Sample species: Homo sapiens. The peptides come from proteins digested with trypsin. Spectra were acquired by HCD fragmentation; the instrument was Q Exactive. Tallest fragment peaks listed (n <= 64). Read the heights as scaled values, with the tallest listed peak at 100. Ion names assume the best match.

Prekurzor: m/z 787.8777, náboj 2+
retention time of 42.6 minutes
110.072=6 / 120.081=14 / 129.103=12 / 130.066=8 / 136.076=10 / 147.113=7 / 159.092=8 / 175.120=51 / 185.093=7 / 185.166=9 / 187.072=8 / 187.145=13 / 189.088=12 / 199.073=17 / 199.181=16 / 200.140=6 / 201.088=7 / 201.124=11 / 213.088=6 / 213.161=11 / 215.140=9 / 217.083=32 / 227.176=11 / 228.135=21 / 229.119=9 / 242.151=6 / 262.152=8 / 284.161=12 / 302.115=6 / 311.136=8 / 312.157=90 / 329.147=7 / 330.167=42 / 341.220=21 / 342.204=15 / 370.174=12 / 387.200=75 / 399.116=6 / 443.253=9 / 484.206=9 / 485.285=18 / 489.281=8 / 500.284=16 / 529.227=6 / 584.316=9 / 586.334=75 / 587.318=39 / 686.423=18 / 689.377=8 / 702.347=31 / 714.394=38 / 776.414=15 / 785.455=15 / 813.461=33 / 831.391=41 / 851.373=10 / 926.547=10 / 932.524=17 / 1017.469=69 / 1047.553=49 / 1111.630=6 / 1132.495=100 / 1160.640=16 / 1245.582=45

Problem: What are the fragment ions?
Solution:
mz,ion
159.092,immonium W
175.120,y1
185.093,PD-CO internal
187.145,TI-CO internal
189.088,a2
199.073,b2-H2O
199.181,IL-CO internal
201.124,SL internal
213.088,PD internal
215.140,TI internal
217.083,b2
227.176,IL internal
229.119,LD internal
302.115,DW internal
312.157,b3-H2O
330.167,b3
342.204,ILD internal
370.174,y3-NH3
387.200,y3
443.253,b4
500.284,y4
587.318,y5
702.347,y6
831.391,y7
1017.469,y8
1132.495,y9
1245.582,y10

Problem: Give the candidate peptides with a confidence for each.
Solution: DTILDWEDSLPDR (prob. 0.99)

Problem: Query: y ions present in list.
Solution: y1, y3, y4, y5, y6, y7, y8, y9 and y10.

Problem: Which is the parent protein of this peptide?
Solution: NAD-dependent protein deacylase sirtuin-6 (SIRT6, Q8N6T7), residues 183 to 195.